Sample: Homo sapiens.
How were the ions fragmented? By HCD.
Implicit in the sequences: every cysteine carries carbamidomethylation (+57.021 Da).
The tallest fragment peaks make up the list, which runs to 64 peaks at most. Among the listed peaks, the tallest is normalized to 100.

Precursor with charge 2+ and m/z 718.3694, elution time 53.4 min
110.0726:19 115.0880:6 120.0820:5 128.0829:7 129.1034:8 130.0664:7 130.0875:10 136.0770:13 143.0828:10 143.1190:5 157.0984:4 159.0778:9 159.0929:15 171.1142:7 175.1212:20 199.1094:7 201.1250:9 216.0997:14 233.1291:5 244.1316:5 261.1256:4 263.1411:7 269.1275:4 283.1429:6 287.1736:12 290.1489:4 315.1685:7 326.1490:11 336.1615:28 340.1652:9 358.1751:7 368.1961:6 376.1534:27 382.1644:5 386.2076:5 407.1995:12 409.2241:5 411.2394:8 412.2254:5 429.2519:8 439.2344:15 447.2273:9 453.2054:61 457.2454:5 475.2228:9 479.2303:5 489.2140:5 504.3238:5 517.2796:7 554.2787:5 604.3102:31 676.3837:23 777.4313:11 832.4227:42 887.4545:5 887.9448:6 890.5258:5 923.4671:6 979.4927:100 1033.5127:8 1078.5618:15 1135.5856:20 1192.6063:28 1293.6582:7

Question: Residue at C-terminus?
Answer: R (arginine).

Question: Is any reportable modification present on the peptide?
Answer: No, there is none to report.

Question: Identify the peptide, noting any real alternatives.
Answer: AATGGVFDISNLDR
Assignment confidence: near certain

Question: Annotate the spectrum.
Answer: 115.0880: a(2); 120.0820: immonium F; 129.1034: internal-GV-CO; 143.0828: b(2); 157.0984: internal-GV; 159.0778: internal-TG; 175.1212: y(1); 201.1250: internal-IS; 216.0997: internal-TGG; 244.1316: b(3); 283.1429: b(4)-H2O; 290.1489: y(2); 315.1685: internal-ISN; 340.1652: b(5)-H2O; 358.1751: b(5); 386.2076: y(3)-NH3; 429.2519: a(6); 439.2344: b(6)-H2O; 457.2454: b(6); 517.2796: y(4); 604.3102: b(7); 832.4227: b(9); 979.4927: y(8); 1033.5127: b(11); 1078.5618: y(9); 1135.5856: y(10); 1192.6063: y(11); 1293.6582: y(12)

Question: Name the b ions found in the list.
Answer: b2, b3, b5, b6, b7, b9 and b11.

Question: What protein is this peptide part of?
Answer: Creatine kinase U-type, mitochondrial (CKMT1A, P12532), residues 361 to 374.